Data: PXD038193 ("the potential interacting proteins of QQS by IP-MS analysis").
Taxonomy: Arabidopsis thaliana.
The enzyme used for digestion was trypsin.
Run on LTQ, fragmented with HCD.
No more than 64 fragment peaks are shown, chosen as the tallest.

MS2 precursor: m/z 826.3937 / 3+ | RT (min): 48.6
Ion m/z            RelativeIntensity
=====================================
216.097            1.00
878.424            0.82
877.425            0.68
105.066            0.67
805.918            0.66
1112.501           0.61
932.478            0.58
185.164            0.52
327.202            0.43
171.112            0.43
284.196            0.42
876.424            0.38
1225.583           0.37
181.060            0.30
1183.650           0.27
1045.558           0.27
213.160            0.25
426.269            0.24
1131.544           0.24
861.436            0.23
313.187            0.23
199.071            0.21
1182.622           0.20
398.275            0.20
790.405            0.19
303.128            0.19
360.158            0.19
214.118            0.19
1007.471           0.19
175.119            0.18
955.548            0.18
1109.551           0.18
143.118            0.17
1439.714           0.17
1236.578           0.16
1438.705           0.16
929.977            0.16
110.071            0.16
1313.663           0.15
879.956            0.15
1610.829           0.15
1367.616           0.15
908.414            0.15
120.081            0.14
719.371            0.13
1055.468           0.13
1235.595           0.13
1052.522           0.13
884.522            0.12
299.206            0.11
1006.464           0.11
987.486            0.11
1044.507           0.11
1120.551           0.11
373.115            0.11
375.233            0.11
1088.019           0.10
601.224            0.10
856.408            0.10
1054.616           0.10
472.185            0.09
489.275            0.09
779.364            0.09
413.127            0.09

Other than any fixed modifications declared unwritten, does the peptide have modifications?
No, there is none to report.

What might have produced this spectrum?
SQSSNDTFPTVMHIAAATEINSR (prob. 0.99)

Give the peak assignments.
110.071: imm. H
120.081: imm. F
175.119: y1+
199.071: b2-NH3+
214.118: internal AAA
216.097: b2+
303.128: b3+
489.275: y4+
601.224: b6-H2O+
719.371: y6+
790.405: y7+
805.918: y15++
861.436: y8+
929.977: y17++
932.478: y9+
987.486: y18++
1044.507: y19++
1045.558: y10+
1088.019: y20++
1131.544: y21++
1182.622: y11+
1313.663: y12+
1610.829: y15+
Likely interfering peptide: VIGGVLGFEC(cam)TELTR/2 at m/z 825.93, with b2+ 213.160, b4+ 327.202, b5+ 426.269, y7+ 908.414, y9+ 1112.501, y10+ 1225.583, y13+ 1438.705